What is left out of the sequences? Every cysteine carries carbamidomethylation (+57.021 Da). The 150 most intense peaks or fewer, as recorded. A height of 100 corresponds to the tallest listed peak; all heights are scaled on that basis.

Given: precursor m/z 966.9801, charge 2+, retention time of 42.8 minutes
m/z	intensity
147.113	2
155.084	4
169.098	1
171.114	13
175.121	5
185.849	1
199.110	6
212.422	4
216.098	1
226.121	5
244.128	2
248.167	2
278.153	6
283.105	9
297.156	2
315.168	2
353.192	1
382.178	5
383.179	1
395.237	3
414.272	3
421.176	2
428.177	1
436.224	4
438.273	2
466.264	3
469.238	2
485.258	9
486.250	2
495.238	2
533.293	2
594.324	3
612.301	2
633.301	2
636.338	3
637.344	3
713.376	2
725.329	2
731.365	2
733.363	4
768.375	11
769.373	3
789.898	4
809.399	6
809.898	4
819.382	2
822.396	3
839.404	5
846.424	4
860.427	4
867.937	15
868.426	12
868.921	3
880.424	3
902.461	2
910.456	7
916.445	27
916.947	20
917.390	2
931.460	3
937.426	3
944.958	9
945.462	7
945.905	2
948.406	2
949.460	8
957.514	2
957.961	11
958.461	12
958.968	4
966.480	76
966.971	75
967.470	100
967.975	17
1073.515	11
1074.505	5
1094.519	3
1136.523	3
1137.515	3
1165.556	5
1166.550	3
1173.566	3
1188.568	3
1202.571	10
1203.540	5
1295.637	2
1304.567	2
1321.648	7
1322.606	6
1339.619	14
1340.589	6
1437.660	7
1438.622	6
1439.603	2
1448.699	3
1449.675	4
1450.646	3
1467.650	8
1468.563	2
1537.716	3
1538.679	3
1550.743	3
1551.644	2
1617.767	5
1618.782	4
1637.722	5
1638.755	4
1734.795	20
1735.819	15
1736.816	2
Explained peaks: 967.470 precursor++ iso1, 966.971 precursor++, 916.445 y16++, 916.947 y16++ iso1, 1734.795 y15, 967.975 precursor++ iso2, 1339.619 y11, 171.114 a2, 958.461 precursor-H2O++ iso1, 957.961 precursor-H2O++, 768.375 y6, 1073.515 y9, 1202.571 y10, 485.258 y3, 1467.650 y12, 910.456 y8, 199.110 b2, 1322.606 y11-NH3, 278.153 b3-H2O, 1165.556 b11, 839.404 y7, 175.121 y1, 155.084 internal-PG, 1449.675 y12-H2O, 860.427 b8, 958.968 precursor-H2O++ iso2, 1448.699 b14, 769.373 y6 iso1, 1450.646 y12-NH3, 594.324 b6, 822.396 y7-NH3, 466.264 b5, 1166.550 b11 iso1, 1094.519 b10, 725.329 y12-H2O++, 713.376 b7-H2O, 819.382 y14++, 438.273 a5, 169.098 internal-AP
Putative IDs:
* TPPGLQHEYAAPADYFR, 99%
Modified residues: none
Chemical formula: C89H125N23O26
Matched intensity: 57%
Bonds covered: 12 of 16
From protein: Nucleoporin p58/p45 (NUP58, Q9BVL2)
Location: 331-347
Protein's organism: Homo sapiens
Observed mass: 1931.946 Da
Residues whose order the peaks leave open: G4-L5, P12-D14, Y15-F16

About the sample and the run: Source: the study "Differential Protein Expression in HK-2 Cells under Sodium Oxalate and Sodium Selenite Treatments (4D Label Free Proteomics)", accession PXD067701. Sample source (organism): Homo sapiens. Sample details: strain: HK-2; material: cells. The enzyme used for digestion was trypsin. The mass spectrometer used was Q Exactive, with HCD as the fragmentation method.